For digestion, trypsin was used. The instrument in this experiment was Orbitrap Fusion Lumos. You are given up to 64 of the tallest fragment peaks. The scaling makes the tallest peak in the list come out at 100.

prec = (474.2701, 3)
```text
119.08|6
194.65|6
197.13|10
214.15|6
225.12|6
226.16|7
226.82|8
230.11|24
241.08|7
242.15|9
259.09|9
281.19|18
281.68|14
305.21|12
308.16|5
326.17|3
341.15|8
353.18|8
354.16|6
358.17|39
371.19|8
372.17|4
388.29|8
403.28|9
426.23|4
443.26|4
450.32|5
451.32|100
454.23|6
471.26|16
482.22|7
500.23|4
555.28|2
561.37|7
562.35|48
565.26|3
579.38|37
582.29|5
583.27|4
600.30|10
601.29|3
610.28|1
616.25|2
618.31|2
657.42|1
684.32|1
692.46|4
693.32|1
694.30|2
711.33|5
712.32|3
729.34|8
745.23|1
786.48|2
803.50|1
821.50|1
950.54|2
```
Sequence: TQQIEELQK[TMTpro], probability 0.99
PTMs: a TMTpro tag on K9; Elemental formula: C55[13C]7H106N14[15N]2O21; Calculated mass: 1419.7894 Da; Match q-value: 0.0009
Peaks accounted for: 214.15 = internal QI-CO, 226.16 = y1(2+), 230.11 = b2, 241.08 = internal EE-H2O, 242.15 = internal QI, 259.09 = internal EE, 281.68 = y2-NH3(2+), 305.21 = whole tag, 341.15 = b3-NH3, 353.18 = internal QIE-H2O, 354.16 = internal IEE-H2O, 358.17 = b3, 371.19 = internal QIE, 372.17 = internal IEE, 443.26 = a4, 451.32 = y1, 454.23 = b4-NH3, 471.26 = b4, 500.23 = internal QIEE, 561.37 = y2-H2O, 562.35 = y2-NH3, 579.38 = y2, 582.29 = b5-H2O, 583.27 = b5-NH3, 600.30 = b5, 692.46 = y3, 711.33 = b6-H2O, 712.32 = b6-NH3, 729.34 = b6, 803.50 = y4-H2O, 821.50 = y4, 950.54 = y5